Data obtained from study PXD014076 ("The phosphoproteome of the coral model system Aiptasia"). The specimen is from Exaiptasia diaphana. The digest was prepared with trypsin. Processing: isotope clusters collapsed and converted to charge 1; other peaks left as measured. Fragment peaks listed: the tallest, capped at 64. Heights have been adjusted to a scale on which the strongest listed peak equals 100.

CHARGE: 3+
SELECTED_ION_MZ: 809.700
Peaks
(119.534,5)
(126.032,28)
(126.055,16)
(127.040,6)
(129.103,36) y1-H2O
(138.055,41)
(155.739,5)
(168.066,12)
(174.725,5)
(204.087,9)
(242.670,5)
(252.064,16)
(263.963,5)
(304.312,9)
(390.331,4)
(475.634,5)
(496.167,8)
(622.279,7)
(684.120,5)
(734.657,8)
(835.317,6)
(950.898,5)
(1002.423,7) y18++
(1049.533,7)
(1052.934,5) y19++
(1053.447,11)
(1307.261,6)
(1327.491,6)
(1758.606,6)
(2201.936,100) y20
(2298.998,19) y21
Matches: {"KPPTSSQAQESSQGNSFPQQQK plus a calcium ion in place of two protons (+37.947 Da), site not determined": "tentative"}
Neutral mass: 2426.078 Da